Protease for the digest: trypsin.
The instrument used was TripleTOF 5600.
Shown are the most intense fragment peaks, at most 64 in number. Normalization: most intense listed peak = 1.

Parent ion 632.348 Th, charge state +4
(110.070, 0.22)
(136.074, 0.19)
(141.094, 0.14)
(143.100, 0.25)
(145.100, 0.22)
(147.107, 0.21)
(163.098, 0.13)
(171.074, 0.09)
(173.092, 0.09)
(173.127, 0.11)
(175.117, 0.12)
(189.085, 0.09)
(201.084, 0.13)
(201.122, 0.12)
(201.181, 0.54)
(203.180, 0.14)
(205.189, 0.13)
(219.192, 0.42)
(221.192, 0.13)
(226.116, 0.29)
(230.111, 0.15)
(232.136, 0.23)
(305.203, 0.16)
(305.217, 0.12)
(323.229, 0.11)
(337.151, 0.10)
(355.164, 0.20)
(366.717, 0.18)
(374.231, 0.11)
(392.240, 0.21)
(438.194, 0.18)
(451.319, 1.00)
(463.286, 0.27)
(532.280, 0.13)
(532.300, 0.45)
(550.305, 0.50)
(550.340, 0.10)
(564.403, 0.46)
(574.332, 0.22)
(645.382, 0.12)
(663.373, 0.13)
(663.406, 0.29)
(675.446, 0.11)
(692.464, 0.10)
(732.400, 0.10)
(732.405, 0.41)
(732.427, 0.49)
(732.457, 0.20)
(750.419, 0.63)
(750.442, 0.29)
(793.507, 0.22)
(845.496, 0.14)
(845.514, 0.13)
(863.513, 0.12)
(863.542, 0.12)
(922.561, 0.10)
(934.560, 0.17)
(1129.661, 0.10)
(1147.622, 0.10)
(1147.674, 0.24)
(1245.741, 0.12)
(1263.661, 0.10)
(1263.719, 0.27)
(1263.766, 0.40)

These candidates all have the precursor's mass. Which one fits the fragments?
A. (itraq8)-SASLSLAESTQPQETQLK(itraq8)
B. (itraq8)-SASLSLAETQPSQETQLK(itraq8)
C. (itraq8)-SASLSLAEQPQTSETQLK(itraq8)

A
How many b and y ions does each candidate match? 15 for A, 13 for B and 13 for C.

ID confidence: 0.99
Peak assignments: 201.12 (int(SL)); 337.15 (int(PQE-H2O)); 355.16 (int(PQE)); 392.24 (b1); 451.32 (y1); 463.29 (b2); 532.30 (b3-H2O); 550.31 (b3); 564.40 (y2); 574.33 (y7++); 645.38 (b4-H2O); 663.41 (b4); 675.45 (y3-NH3); 692.46 (y3); 732.41 (y10++); 732.43 (b5-H2O); 750.42 (b5); 793.51 (y4); 845.50 (b6-H2O); 863.51 (b6); 922.56 (y5); 934.56 (b7); 1129.66 (y7-H2O); 1147.67 (y7)